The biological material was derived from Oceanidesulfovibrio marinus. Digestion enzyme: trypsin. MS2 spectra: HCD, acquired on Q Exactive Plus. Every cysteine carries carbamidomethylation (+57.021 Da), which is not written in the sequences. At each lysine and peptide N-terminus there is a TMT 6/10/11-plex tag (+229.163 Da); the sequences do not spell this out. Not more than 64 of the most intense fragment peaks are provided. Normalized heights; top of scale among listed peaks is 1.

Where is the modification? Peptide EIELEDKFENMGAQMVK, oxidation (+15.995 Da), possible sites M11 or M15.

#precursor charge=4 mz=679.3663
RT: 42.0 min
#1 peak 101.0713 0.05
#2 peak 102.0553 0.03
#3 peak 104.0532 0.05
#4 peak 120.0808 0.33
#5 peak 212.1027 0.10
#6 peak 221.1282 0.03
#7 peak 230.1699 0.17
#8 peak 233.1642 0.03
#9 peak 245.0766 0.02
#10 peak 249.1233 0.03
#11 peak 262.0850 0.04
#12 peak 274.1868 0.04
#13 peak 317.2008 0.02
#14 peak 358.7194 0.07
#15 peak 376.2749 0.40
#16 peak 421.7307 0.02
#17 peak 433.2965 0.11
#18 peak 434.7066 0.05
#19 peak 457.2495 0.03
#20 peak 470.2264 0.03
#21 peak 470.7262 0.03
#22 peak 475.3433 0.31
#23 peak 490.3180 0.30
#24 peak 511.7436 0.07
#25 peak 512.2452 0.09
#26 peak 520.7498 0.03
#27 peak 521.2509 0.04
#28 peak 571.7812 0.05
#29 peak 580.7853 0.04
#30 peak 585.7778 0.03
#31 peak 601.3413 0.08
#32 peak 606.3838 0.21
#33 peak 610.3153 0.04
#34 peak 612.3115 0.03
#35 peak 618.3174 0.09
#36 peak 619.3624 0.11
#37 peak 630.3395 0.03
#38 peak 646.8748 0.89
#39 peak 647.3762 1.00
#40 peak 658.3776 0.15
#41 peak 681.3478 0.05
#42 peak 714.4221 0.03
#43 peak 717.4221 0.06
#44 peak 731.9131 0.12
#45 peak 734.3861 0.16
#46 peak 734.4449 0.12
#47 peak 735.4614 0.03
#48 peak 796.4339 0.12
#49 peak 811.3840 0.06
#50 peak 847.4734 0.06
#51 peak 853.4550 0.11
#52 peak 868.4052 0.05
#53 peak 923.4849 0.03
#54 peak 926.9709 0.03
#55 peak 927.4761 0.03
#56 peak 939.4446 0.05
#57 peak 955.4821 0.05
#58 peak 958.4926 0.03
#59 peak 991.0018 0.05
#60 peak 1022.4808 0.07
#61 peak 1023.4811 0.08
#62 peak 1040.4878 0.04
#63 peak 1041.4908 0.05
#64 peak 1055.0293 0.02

Agreement with y(3) at 606.3838, y(4) at 734.4449 and b(12)++ at 955.4821 is found for M11 but not for M15. It sits on M11: EIELEDKFENM(ox)GAQMVK.

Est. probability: 99%
Fragment annotation:
immonium Q: 101.0713
immonium E: 102.0553
immonium M: 104.0532
immonium F: 120.0808
whole tag: 230.1699
y(1): 376.2749
y(2): 475.3433
b(3): 601.3413
y(3): 606.3838
b(7)++: 658.3776
b(4): 714.4221
y(4)-NH3: 717.4221
b(8)++: 731.9131
y(4): 734.4449
b(9)++: 796.4339
b(10)++: 853.4550
b(11)++: 926.9709
b(11)++ iso1: 927.4761
b(12)++: 955.4821
b(6): 958.4926
b(13)++: 991.0018
b(14)++: 1055.0293
Probable co-eluting peptide: YSEAMGATFLDEGGK, 3+, precursor 678.68. Ions: y(2) 433.2965, y(3) 490.3180, y(4) 619.3624, y(5) 734.3861, b(5) 811.3840, y(6) 847.4734, b(6) 868.4052, b(7) 939.4446, b(8) 1040.4878